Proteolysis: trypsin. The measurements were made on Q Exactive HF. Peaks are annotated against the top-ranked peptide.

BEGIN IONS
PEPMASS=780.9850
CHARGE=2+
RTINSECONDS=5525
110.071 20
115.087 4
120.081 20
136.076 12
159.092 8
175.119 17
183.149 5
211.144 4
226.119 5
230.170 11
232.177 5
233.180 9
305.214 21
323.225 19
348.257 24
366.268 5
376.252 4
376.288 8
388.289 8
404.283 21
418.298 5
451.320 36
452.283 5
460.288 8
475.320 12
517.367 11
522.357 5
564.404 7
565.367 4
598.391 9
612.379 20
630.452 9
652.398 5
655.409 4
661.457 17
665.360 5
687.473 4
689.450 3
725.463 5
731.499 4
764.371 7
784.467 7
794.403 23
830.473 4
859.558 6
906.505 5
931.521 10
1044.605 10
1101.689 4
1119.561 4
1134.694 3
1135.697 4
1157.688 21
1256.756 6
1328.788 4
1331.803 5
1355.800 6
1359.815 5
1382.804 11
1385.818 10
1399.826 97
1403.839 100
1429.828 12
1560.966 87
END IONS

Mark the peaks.
175.119 is y1; 460.288 is y4; 830.473 is y7; 931.521 is y8; 1044.605 is y9; 1157.688 is y10; 404.283 is b1; 517.367 is b2; 630.452 is b3; 731.499 is b4; 859.558 is b5; 1101.689 is b7; 376.288 is a1; 1560.966 is parent; 305.214 is whole tag

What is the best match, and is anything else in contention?
(+304.21)-VLITQLETALR
Match probability: 0.99

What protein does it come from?
RING-type E3 ubiquitin transferase (Dzip3, D4A1V8), residues 108 to 118.

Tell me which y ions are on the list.
y1, y4, y7, y8, y9 and y10.

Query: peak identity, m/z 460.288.
The ion observed at m/z 460.288 is y4. It represents the last 4 residues (TALR), charge 1+.